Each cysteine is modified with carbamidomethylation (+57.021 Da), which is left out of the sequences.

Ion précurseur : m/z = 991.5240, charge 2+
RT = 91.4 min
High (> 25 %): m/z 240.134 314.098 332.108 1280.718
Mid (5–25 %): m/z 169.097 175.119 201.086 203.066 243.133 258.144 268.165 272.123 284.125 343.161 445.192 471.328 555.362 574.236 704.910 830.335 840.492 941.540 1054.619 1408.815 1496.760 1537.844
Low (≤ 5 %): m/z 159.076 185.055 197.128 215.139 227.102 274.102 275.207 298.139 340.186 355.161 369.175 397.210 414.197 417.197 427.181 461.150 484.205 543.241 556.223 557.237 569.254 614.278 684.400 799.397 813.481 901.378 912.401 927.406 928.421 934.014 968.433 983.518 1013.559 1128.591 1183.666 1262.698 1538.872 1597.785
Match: DSEIEKPELTGVEPAVLR (confidence 0.99)
Modifications: none | Elemental formula: C86H144N22O31 | Theoretical neutral mass: 1981.0368 Da | Error: -1.7 ppm | Bonds covered: 13 of 17 | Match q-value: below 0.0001 | Protein's organism: Ruegeria pomeroyi | Observed mass: 1981.033 Da | Order not fixed by the main ion series: G11-V12, P14-L17
Fragment matches:
175.119: y_1
555.362: y_5
684.400: y_6
840.492: y_8
941.540: y_9
1054.619: y_10
1183.666: y_11
1280.718: y_12
1408.815: y_13
704.910: y_13^2+
1537.844: y_14
934.014: y_17^2+
203.066: b_2
332.108: b_3
445.192: b_4
574.236: b_5
928.421: b_8
1262.698: y_12-H2O
185.055: b_2-H2O
314.098: b_3-H2O
427.181: b_4-H2O
556.223: b_5-H2O
417.197: a_4
159.076: TG internal
169.097: PA internal
197.128: LT-H2O internal
215.139: LT internal
227.102: PE internal
240.134: EK-H2O internal
243.133: EI internal
258.144: EK internal
268.165: PAV internal
298.139: EPA internal
340.186: PEL internal
397.210: VEPA internal

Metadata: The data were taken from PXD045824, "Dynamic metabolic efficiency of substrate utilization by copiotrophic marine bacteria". Species listed for the study: Alteromonas macleodii and Ruegeria pomeroyi DSS-3. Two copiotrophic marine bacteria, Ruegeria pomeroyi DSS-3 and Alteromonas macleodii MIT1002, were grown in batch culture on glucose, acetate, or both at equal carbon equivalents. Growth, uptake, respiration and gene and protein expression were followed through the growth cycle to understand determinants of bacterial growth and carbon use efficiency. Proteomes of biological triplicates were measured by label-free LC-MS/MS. Recorded for this sample: strain: DSS-3; material: cells; medium: acetate. Digestion of the proteins employed trypsin. Measurements were performed with Orbitrap Fusion as the instrument.